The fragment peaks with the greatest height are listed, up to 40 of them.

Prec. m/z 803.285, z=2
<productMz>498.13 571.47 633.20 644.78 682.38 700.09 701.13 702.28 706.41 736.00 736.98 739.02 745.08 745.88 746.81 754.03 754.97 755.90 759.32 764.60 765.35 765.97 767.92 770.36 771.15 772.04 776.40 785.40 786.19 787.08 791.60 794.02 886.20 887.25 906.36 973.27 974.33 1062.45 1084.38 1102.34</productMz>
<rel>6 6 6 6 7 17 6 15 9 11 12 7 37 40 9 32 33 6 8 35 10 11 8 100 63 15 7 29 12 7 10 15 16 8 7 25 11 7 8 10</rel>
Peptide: AMGDEESGESDSS(ph)PK
Confidence: more likely than not
Other candidates: AMGDEESGESDS(ph)SPK (less likely); AMGDEESGES(ph)DSSPK (less likely)
Species: Mus musculus
Precursor neutral mass: 1604.555 Da
Fragment annotation, taking the likeliest candidate: y4 = 498.13; b6 = 633.20; y6 = 700.09; y6 isotope = 701.13; y13 2+ or b7-H2O = 702.28; prec-H3PO4 2+ = 754.03; y14 2+ = 767.92; prec-H2O 2+ = 794.02; y8 = 886.20; y8 isotope = 887.25; b9 = 906.36; y9 = 973.27; y9 isotope = 974.33; y10-H2O = 1084.38; y10 = 1102.34

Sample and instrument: Organism(s): Mus musculus. Digested with trypsin. Setup: LTQ Orbitrap Elite, CID. Fragment m/z values are accurate only to about 0.5.